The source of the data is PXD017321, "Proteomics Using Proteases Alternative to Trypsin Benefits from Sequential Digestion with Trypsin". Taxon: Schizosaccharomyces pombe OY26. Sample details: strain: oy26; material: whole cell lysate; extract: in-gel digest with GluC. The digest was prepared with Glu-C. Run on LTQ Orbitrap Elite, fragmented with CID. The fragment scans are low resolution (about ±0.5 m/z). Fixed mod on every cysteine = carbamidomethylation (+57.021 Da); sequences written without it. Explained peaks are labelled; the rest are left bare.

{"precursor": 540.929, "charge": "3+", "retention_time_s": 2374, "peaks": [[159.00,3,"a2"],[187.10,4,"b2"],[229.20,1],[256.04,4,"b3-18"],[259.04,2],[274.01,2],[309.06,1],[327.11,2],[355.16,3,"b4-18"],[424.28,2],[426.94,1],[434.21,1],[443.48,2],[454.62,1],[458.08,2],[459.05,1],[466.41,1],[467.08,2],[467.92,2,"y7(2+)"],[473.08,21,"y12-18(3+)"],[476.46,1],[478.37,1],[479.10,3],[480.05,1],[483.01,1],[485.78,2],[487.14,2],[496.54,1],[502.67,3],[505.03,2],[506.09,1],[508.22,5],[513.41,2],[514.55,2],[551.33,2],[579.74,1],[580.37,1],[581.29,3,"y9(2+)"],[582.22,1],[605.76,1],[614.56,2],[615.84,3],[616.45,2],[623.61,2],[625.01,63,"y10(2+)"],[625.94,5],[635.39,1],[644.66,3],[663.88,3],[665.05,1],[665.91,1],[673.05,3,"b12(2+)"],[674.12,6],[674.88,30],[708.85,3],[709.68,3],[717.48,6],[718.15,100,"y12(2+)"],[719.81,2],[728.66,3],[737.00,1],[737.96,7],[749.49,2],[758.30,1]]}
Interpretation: DASVSQVQRHHVEE
Assignment confidence: secure, 99%
Modified residues: none
Elemental formula: C66H105N23O25
Matched intensity: 59%
Bonds covered: 5 of 13
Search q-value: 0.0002
Protein match: Cell division cycle protein 48 (cdc48, Q9P3A7)
Protein's organism: Schizosaccharomyces pombe
Observed mass: 1619.765 Da